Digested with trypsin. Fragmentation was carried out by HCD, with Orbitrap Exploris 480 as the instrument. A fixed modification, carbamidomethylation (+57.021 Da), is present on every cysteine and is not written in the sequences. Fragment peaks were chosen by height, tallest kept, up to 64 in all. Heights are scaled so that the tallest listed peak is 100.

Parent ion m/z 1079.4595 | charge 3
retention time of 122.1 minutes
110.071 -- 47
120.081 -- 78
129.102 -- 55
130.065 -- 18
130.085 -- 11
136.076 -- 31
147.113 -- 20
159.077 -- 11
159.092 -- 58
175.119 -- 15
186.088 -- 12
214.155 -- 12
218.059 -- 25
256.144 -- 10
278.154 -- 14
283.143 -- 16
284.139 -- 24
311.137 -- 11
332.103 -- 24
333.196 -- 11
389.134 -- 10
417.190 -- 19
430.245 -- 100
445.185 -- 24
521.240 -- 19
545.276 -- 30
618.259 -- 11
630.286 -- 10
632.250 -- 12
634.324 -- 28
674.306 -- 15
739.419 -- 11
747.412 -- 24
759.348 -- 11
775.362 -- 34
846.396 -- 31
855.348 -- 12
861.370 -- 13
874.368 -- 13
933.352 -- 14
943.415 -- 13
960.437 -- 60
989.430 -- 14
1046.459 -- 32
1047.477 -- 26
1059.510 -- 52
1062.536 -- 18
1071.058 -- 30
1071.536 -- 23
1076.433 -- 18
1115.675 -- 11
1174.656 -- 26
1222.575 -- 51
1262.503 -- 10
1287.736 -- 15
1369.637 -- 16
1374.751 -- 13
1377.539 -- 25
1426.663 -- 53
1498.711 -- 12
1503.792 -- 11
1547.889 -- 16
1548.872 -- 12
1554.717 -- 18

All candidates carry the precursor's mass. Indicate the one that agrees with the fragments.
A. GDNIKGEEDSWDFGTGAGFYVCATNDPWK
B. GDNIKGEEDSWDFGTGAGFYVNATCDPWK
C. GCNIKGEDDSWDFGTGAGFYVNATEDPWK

C

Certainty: 90%
Assigned peaks: 120.081 = immonium F, 129.102 = y1-H2O, 130.085 = y1-NH3, 136.076 = immonium Y, 147.113 = y1, 159.077 = internal GT, 159.092 = immonium W, 186.088 = internal NA, 218.059 = b2, 256.144 = internal PW-CO, 283.143 = internal FY-CO, 284.139 = internal PW, 311.137 = internal FY, 332.103 = b3, 333.196 = y2, 417.190 = a4, 430.245 = y3, 445.185 = b4, 545.276 = y4, 674.306 = y5, 759.348 = b7, 775.362 = y6, 846.396 = y7, 874.368 = b8, 943.415 = y8-NH3, 960.437 = y8, 1059.510 = y9, 1076.433 = b10, 1222.575 = y10, 1262.503 = b11, 1369.637 = y11, 1377.539 = b12, 1426.663 = y12, 1554.717 = y14